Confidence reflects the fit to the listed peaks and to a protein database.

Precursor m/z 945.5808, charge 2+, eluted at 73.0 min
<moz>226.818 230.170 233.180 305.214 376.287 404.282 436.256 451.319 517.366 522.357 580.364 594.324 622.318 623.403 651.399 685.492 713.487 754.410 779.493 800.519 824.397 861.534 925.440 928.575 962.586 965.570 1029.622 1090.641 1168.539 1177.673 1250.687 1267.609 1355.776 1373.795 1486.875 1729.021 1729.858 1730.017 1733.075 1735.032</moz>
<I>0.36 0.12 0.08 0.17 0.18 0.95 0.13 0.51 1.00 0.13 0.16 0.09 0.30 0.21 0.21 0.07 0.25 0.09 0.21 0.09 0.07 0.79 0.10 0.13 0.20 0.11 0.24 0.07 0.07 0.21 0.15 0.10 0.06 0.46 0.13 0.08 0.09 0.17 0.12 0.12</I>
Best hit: (+304.21)-VLPVSQTPLAEK(+304.21)
Confidence: confident
Modified residues: a TMTpro tag on the N-terminus and a TMTpro tag on K12
Mass error: -0.7 ppm
Bonds covered: 9 of 11
Taxon: Bdellovibrio bacteriovorus
Neutral mass: 1889.147 Da
Order taken from the database: P3-V4, P8-L9
Explained peaks: 305.21 [intact tag] | 376.29 [a1] | 404.28 [b1] | 451.32 [y1] | 517.37 [b2] | 580.36 [y2] | 651.40 [y3] | 685.49 [a4] | 713.49 [b4] | 800.52 [b5] | 861.53 [y5] | 928.58 [b6] | 962.59 [y6] | 1029.62 [b7] | 1090.64 [y7] | 1177.67 [y8] | 1355.78 [y10-H2O] | 1373.80 [y10] | 1486.88 [y11]
Another precursor seems to contribute: (+304.21)-M(+15.99)GEWTWGVTAK(+304.21), 2+, precursor 945.51. Ions: 522.36 [y2] | 623.40 [y3] | 779.49 [y5] | 824.40 [b4] | 925.44 [b5] | 965.57 [y6] | 1168.54 [b7] | 1267.61 [b8]

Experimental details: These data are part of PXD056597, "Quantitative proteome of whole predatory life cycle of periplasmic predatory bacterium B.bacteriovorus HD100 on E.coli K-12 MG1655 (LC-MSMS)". The biological material was derived from Bdellovibrio bacteriovorus HD100. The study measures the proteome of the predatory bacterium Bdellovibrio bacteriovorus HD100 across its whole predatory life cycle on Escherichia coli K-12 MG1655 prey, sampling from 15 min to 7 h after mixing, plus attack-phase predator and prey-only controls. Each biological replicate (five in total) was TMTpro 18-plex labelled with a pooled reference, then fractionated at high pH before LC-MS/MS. Sample details: strain: HD100 and K-12 MG1655; material: cell pellet; genotype: wild type; medium: Ca/HEPES buffer. Proteins were proteolysed with trypsin. For these measurements the instrument was Orbitrap Fusion Lumos.